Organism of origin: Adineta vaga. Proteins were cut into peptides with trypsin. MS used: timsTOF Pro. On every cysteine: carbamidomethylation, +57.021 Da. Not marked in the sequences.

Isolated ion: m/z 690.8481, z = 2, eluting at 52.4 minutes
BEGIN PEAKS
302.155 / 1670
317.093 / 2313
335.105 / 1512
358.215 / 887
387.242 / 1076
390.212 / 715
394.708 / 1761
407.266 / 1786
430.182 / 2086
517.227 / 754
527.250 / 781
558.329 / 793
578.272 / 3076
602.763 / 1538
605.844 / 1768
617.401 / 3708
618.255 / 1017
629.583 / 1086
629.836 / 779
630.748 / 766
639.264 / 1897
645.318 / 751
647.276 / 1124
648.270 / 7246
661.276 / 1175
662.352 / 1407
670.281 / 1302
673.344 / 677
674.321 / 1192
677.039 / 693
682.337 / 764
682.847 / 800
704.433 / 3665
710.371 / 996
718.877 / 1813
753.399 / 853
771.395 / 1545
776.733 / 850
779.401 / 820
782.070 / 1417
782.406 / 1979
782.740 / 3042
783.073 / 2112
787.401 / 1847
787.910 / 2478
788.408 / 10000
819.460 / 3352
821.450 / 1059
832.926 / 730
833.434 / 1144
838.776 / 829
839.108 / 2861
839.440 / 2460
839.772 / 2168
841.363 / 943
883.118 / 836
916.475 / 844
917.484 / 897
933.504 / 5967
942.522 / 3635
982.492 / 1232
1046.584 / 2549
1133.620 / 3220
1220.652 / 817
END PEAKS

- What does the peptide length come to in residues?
  12 amino acid residues.

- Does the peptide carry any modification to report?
  No, none.

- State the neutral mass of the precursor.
  It comes to 1379.682 Da, via (m/z − 1.00728) × 2.

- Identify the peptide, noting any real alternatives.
  CSSLNDSPLFIK [very high, 99%]

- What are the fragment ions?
  b3-H2O 317.09, b3 335.11, internal PLF 358.22, y3 407.27, y5 617.40, precursor-NH3^2 682.34, y6 704.43, y7 819.46, y8-NH3 916.48, y8-NH3 M+1 917.48, y8 933.50, y9 1046.58, y10 1133.62, y11 1220.65

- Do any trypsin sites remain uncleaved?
  Count: 0.

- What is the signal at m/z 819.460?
  The ion y7 gives the peak at m/z 819.460; it corresponds to the last 7 residues (DSPLFIK), charge 1+.

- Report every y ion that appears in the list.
  y3, y5, y6, y7, y8, y9, y10 and y11.

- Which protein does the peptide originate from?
  Ferrochelatase (EDS130_LOCUS1143, A0A813N3G3, Adineta ricciae), residues 374 to 385; it is shared, with other genes numbering 2.